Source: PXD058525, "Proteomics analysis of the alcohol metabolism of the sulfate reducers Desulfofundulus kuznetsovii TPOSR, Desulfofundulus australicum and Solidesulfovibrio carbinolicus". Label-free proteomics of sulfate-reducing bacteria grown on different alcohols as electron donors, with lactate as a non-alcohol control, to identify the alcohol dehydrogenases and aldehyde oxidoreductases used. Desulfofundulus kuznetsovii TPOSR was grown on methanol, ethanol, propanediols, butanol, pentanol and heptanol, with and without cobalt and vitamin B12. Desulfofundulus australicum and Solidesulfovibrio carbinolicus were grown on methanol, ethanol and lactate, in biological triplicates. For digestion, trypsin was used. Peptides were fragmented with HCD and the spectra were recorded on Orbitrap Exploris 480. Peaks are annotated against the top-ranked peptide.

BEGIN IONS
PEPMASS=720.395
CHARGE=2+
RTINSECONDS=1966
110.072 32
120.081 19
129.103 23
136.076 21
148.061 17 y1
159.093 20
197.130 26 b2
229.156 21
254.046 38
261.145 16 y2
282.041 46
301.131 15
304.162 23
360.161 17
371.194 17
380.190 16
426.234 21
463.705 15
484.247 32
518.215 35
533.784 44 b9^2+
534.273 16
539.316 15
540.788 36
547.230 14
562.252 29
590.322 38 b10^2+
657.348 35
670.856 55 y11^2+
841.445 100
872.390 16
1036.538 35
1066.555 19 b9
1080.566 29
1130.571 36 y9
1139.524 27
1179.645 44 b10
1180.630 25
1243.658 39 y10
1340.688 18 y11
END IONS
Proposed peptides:
#1 VPLDQIREDLIE | very high, 99%
PTMs: none
Elemental formula: C63H106N16O22
Monoisotopic mass: 1438.7668 Da
Backbone bonds with an ion: 6 of 11
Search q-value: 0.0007
Precursor neutral mass: 1438.775 Da
Specificity: one end was not made by the enzyme
Order not shown by the fragments: D4-D9